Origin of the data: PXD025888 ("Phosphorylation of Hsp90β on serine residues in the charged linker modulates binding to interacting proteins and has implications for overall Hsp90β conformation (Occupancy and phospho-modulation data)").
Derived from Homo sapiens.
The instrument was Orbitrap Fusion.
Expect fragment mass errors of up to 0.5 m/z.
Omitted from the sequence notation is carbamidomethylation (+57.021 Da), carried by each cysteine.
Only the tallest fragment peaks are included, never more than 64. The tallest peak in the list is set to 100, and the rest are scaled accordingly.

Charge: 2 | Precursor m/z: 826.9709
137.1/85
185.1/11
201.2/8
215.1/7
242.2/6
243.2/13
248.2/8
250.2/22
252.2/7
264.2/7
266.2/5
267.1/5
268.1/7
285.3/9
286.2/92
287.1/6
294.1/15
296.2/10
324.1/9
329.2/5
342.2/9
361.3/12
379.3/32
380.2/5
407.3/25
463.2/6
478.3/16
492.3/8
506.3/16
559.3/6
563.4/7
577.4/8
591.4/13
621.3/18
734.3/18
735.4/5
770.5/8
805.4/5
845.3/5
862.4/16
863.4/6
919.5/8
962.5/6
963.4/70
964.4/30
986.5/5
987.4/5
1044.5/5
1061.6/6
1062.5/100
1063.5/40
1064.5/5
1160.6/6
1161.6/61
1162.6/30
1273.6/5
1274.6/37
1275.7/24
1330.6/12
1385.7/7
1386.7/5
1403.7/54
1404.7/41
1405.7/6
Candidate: IK(+8)ELVVTQLGYDTR(+10) - 0.99
Formula: C61[13C]12H123N13[15N]6O23
Monoisotopic mass: 1651.9264 Da
Error: +0.5 ppm
Share of listed intensity explained: 70%
Bond coverage: 11 of 13
Source protein: ATP-dependent 6-phosphofructokinase, platelet type (PFKP, Q01813)
Protein positions: 288-301
Taxon: Homo sapiens
Peak annotations: 185.1 is y1, 250.2 is b2, 268.1 is y2-H2O, 286.2 is y2, 361.3 is b3-H2O, 379.3 is b3, 380.2 is b3 isotope, 492.3 is b4, 563.4 is a5, 591.4 is b5, 621.3 is y5, 734.3 is y6, 735.4 is y6 isotope, 770.5 is y13++, 845.3 is y7-NH3, 862.4 is y7, 863.4 is y7 isotope, 919.5 is b8, 963.4 is y8, 964.4 is y8 isotope, 1044.5 is y9-H2O, 1061.6 is a10, 1062.5 is y9, 1063.5 is y9 isotope, 1161.6 is y10, 1162.6 is y10 isotope, 1274.6 is y11, 1275.7 is y11 isotope, 1385.7 is y12-H2O, 1403.7 is y12, 1404.7 is y12 isotope